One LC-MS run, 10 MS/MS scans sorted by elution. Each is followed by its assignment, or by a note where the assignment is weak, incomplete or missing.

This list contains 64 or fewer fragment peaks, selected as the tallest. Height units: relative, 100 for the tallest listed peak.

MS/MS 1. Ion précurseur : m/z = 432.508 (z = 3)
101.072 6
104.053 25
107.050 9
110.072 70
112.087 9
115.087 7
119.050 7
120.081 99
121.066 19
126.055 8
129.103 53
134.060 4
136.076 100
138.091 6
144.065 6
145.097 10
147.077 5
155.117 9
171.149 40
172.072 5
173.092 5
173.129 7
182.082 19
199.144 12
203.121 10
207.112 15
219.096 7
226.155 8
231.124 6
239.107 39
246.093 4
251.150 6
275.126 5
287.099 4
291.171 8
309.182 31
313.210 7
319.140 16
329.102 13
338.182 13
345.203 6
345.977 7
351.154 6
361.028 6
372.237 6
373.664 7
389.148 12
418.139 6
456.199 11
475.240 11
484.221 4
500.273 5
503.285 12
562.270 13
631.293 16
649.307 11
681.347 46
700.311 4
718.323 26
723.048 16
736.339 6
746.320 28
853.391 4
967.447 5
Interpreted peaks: none
Peptide: none found

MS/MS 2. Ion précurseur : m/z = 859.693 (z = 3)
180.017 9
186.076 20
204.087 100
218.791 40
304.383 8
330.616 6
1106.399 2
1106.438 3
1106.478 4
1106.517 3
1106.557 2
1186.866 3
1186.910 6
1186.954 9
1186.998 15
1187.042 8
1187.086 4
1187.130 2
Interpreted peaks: none
Peptide: unidentified

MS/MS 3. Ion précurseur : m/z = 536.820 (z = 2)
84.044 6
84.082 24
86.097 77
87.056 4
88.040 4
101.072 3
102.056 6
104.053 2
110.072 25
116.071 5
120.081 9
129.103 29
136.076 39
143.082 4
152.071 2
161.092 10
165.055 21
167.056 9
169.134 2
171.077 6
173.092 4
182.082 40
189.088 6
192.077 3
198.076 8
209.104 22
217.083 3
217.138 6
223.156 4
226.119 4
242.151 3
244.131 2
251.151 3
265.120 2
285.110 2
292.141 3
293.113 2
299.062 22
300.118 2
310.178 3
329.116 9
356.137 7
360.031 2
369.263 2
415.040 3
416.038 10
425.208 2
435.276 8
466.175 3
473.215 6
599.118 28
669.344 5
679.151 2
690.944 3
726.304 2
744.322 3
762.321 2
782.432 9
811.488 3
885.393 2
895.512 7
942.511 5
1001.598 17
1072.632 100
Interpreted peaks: none
Peptide: none found

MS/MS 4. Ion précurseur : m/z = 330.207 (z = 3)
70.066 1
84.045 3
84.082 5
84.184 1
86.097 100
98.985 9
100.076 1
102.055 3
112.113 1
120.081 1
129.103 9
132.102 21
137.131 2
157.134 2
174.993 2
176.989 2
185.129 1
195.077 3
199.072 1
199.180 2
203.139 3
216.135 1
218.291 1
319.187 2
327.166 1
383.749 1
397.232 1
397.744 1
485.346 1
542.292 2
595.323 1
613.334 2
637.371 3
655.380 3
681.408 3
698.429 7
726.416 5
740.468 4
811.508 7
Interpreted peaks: none
Peptide: no peptide assigned

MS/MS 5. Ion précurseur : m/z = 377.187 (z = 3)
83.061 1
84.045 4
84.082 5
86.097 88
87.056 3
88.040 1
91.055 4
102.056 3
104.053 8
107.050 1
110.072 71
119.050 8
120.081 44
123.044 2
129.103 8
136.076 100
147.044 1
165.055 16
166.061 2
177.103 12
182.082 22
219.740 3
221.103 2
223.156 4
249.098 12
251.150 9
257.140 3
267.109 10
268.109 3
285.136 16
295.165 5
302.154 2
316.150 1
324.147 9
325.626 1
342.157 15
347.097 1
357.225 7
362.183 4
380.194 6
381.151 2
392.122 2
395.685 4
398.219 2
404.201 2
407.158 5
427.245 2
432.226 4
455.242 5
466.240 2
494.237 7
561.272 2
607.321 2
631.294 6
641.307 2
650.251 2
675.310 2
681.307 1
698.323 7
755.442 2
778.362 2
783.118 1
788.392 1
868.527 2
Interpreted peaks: immonium Y (136.08), immonium L/I (86.10), immonium H (110.07), immonium F (120.08), y_1 (182.08), int FH (285.14), b_3 (342.16), a_2 (177.10), int EH-18 (249.10), int EH (267.11), b_3-18 (324.15), int HL (251.15), int HLNE (494.24), b_6 (698.32), int EHL (380.19), b_4 (455.24), y_2 (295.17), int HL-28 (223.16), immonium E-18 (84.05), int EHL-18 (362.18), y_3 (432.23), immonium N (87.06), immonium E (102.06), int FH-28 (257.14), y_4 (561.27), a_4 (427.25), y_5 (675.31), int FHL (398.22), int NEH (381.15), b_6-17 (681.31), y_6 (788.39)
Peptide: GFHLNEHLY
Estimated confidence: 98%

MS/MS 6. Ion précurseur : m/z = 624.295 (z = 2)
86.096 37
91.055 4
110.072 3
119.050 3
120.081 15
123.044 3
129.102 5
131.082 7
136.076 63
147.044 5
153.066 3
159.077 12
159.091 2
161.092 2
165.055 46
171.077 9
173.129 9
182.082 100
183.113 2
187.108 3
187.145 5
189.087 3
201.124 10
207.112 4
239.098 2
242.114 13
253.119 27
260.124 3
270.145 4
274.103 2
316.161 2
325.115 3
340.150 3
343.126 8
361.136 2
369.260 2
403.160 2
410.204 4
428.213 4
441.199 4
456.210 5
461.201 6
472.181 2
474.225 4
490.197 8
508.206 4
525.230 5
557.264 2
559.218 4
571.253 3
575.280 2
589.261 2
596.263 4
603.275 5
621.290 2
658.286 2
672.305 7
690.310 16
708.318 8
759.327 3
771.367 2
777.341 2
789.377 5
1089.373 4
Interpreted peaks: y_1 (182.08), immonium Y (136.08), immonium L/I (86.10), y_2 (253.12), b_7-18 (690.31), immonium F (120.08), int TSA-18 (242.11), int GT (159.08), b_2 (201.12), int TS-18 (171.08), a_2 (173.13), b_7 (708.32), int GT-28 (131.08), b_6-18 (603.28), b_5-18 (456.21), b_8-18 (789.38), b_5 (474.23), y_4 (441.20), int TS (189.09), y_3 (340.15), int SV (187.11), int TSA (260.12), b_2-18 (183.11), int DGT (274.10), int SDGT (361.14), b_6 (621.29), int TS-28 (161.09)
Peptide: LSDGTFSVTSAY
Estimated confidence: 99%

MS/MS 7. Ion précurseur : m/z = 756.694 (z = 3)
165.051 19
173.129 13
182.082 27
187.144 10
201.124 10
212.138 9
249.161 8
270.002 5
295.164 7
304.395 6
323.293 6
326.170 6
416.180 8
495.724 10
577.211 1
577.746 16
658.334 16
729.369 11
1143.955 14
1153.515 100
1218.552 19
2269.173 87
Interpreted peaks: none
Peptide: not identified

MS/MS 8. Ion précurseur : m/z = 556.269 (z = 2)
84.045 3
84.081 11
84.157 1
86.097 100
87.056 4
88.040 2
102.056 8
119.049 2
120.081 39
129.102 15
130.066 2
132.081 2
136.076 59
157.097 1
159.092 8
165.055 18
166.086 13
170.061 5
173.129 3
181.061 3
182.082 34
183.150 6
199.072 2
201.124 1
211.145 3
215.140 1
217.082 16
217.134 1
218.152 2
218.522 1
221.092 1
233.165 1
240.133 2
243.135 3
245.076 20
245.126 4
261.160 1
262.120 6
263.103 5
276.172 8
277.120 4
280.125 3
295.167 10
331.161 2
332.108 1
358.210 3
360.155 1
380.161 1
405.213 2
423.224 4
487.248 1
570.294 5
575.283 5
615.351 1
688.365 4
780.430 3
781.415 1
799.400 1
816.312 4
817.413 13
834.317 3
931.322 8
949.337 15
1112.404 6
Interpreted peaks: none
Peptide: unassigned

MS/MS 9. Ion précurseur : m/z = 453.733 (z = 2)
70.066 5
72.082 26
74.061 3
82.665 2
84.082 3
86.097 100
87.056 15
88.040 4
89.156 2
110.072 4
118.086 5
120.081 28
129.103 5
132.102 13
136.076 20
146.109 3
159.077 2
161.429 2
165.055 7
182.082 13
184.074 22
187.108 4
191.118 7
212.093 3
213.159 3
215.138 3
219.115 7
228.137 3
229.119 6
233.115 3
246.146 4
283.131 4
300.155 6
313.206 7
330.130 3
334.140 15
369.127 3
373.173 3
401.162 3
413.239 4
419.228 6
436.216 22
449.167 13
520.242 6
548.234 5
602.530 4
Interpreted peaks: immonium L/I (86.10), immonium F (120.08), immonium V (72.08), b_3 (334.14), immonium N (87.06), b_4 (449.17), y_1 (132.10), b_2 (219.12), a_2 (191.12), y_2-17 (229.12), a_5 (520.24), b_5 (548.23), immonium D (88.04), y_2 (246.15), int DDV (330.13), int VL (213.16)
Peptide: FADDVLNL
Estimated confidence: 90%

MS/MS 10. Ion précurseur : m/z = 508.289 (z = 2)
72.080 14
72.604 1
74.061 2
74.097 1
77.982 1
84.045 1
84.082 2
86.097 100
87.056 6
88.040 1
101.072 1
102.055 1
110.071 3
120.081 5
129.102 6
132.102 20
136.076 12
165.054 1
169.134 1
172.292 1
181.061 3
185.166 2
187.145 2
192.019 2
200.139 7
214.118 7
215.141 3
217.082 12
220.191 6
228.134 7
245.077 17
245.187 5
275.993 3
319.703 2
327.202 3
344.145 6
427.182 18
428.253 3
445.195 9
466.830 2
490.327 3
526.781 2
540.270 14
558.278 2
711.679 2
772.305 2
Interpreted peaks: immonium L/I (86.10), y_1 (132.10), b_4-18 (427.18), b_2 (245.08), b_5-18 (540.27), immonium V (72.08), a_2 (217.08), b_4 (445.20), int NI-28 (200.14), int NI (228.13), int VN (214.12), immonium N (87.06), b_3 (344.15), y_2 (245.19), int TI (215.14), int TIVN (428.25), int IVN (327.20), b_5 (558.28), immonium T (74.06), int TI-28 (187.15), a_1 (88.04), immonium E (102.06), immonium E-18 (84.05)
Peptide: DEVTIVNIL
Estimated confidence: 90%

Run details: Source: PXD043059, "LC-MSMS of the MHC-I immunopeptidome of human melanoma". Taxonomy: Homo sapiens. Sample details: extract: MHC class I immunoprecipitated peptides. A protease was not used on the sample before the peptides were measured. The instrument was orbitrap.